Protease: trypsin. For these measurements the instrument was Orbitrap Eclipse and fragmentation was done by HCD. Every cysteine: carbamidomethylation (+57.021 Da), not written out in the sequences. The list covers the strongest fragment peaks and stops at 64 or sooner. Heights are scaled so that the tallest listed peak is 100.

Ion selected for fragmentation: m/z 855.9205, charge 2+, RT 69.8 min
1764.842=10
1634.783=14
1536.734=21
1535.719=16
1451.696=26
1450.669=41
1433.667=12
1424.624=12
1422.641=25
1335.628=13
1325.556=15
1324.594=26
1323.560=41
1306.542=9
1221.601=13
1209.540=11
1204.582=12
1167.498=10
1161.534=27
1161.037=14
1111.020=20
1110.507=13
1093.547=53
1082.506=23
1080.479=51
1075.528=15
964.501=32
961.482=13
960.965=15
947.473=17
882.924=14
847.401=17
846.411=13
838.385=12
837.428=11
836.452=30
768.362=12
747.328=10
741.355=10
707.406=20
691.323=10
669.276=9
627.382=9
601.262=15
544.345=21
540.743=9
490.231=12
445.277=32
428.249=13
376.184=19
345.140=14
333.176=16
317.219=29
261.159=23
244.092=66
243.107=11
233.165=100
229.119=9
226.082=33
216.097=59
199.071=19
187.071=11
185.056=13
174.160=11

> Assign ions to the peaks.
229.119 = int. ID; 233.165 = a(2); 243.107 = int. NQ; 261.159 = b(2); 317.219 = y(3); 376.184 = b(3); 428.249 = y(4)-NH3; 445.277 = y(4); 490.231 = b(4); 544.345 = y(5); 601.262 = b(5)-NH3; 707.406 = y(6); 747.328 = b(6); 836.452 = y(7); 847.401 = precursor-NH3 2+; 947.473 = y(8)-NH3; 964.501 = y(8); 1075.528 = y(9)-H2O; 1093.547 = y(9); 1167.498 = b(9); 1204.582 = y(10)-NH3; 1221.601 = y(10); 1335.628 = y(11); 1433.667 = y(12)-NH3; 1450.669 = y(12)

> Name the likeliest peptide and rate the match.
FIDNQEQEYVQAVK (confidence 99%)

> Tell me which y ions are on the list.
y3, y4, y5, y6, y7, y8, y9, y10, y11 and y12.

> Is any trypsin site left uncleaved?
The peptide contains none.